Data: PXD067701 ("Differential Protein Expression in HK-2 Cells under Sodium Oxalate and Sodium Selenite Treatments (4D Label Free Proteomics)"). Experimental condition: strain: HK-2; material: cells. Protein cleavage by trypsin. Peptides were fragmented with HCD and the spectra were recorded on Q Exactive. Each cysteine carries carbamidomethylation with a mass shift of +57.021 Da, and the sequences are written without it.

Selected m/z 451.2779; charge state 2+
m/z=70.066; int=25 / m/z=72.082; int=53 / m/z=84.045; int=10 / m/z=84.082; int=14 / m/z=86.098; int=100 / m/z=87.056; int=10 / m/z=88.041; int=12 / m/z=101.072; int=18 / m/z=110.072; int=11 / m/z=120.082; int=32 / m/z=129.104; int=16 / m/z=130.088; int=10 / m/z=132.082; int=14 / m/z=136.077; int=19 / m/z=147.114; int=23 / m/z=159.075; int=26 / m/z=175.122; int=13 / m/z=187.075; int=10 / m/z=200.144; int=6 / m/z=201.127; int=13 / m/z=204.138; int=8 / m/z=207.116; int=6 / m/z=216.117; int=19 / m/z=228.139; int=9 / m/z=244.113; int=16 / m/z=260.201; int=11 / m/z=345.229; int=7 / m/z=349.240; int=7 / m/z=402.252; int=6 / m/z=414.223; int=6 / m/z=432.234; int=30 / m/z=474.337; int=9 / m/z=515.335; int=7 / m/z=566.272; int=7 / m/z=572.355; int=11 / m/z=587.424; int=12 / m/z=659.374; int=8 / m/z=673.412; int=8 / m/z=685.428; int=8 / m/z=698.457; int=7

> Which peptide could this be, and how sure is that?
#1 DAQITLLK (0.99)

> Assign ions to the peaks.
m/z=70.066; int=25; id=unassigned / m/z=72.082; int=53; id=unassigned / m/z=84.045; int=10; id=Imm-Q-NH3 / m/z=84.082; int=14; id=Imm-K-NH3 / m/z=86.098; int=100; id=Imm-L/I / m/z=87.056; int=10; id=unassigned / m/z=88.041; int=12; id=a1 / m/z=101.072; int=18; id=Imm-Q / m/z=110.072; int=11; id=unassigned / m/z=120.082; int=32; id=unassigned / m/z=129.104; int=16; id=y1-H2O / m/z=130.088; int=10; id=y1-NH3 / m/z=132.082; int=14; id=unassigned / m/z=136.077; int=19; id=unassigned / m/z=147.114; int=23; id=y1 / m/z=159.075; int=26; id=unassigned / m/z=175.122; int=13; id=unassigned / m/z=187.075; int=10; id=b2 / m/z=200.144; int=6; id=unassigned / m/z=201.127; int=13; id=unassigned / m/z=204.138; int=8; id=unassigned / m/z=207.116; int=6; id=unassigned / m/z=216.117; int=19; id=unassigned / m/z=228.139; int=9; id=unassigned / m/z=244.113; int=16; id=unassigned / m/z=260.201; int=11; id=y2 / m/z=345.229; int=7; id=unassigned / m/z=349.240; int=7; id=y6-H2O++ / m/z=402.252; int=6; id=unassigned / m/z=414.223; int=6; id=unassigned / m/z=432.234; int=30; id=unassigned / m/z=474.337; int=9; id=y4 / m/z=515.335; int=7; id=unassigned / m/z=566.272; int=7; id=unassigned / m/z=572.355; int=11; id=unassigned / m/z=587.424; int=12; id=y5 / m/z=659.374; int=8; id=unassigned / m/z=673.412; int=8; id=unassigned / m/z=685.428; int=8; id=unassigned / m/z=698.457; int=7; id=y6-NH3

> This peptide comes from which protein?
Sorting nexin-2 (SNX2, O60749), residues 419 to 426.

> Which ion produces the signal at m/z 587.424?
m/z: 587.424 | Ion: y5 | Description: the last 5 residues (ITLLK), charge 1+

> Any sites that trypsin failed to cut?
None.